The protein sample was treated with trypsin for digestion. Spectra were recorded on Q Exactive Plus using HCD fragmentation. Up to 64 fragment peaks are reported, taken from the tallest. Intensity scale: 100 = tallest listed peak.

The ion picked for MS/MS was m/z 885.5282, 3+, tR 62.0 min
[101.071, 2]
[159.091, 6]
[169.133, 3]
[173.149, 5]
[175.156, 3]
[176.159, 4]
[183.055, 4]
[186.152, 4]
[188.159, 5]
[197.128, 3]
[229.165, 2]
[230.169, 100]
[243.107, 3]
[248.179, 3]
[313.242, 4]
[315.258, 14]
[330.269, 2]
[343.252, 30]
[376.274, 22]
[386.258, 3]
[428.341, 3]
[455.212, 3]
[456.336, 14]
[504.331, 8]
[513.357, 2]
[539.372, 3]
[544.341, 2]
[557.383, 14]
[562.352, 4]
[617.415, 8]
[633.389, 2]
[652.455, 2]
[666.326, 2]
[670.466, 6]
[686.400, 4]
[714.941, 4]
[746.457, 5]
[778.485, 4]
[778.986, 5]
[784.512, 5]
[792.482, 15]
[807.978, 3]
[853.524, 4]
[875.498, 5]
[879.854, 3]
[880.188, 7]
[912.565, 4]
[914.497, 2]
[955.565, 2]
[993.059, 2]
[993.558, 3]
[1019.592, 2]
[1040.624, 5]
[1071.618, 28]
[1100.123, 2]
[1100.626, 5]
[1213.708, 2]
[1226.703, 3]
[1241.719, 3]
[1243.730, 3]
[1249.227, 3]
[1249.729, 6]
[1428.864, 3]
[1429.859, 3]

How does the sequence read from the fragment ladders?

The precursor at m/z 885.5282, charge 3+, has a neutral mass of 2653.563 Da.

Start at 19.018 (water plus a proton) and follow the y series from the C-terminus:
y1 376.274: +357.256 = K(+229.16)
y2 504.331: +128.057 = Q
y3 617.415: +113.084 = L/I
y4 746.457: +129.042 = E
y5 875.498: +129.041 = E
y7 1071.618: +196.120 = tentatively P + V, order unknown
y8 1428.864: +357.246 = K(+229.16)
Taking the last y ion from MH+ leaves 1225.71 = a stretch that the mass alone does not identify

Reading the b ions from the N-terminus, with a proton (1.007) as the start:
b1 343.252: +342.245 = L/I with the terminal +229.16
b2 456.336: +113.084 = L/I
b3 557.383: +101.047 = T
b4 670.466: +113.083 = L/I
b5 784.512: +114.046 = N
b6 912.565: +128.053 = Q
b7 1040.624: +128.059 = Q
b8 1226.703: +186.079 = W

From these steps alone: (tmt)-LLTLNQQWK(tmt)<gap 196.120>EELQK(tmt). L = Leu or Ile.

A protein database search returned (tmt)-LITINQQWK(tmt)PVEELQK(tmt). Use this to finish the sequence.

Gap 196.120 -> PV (196.121)
Its calculated mass is 2653.578 Da, and the precursor gives 2653.563.

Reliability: very strong
Fragment annotation:
  230.169 tag ion
  343.252 b1+
  1071.618 y7+
  376.274 y1+
  792.482 b9++
  315.258 a1+
  456.336 b2+
  557.383 b3+
  504.331 y2+
  617.415 y3+
  880.188 p-NH3+++ iso1
  159.091 Imm-W
  670.466 b4+
  746.457 y4+
  1040.624 b7+
  1100.626 y14++ iso1
  784.512 b5+
  875.498 y5+
  714.941 y8++
  912.565 b6+
  169.133 int(PV-CO)
  993.558 y12++ iso1
  428.341 a2+
  879.854 p-NH3+++
  539.372 b3-H2O+
  1226.703 b8+
  807.978 y9++
  1429.859 y8+ iso1
  243.107 int(NQ)
  197.128 int(PV)
  1428.864 y8+
  455.212 int(PVEE)
  101.071 Imm-Q
  652.455 b4-H2O+
  993.059 y12++
  1100.123 y14++
  1019.592 b13++
  544.341 int(WK(tmt))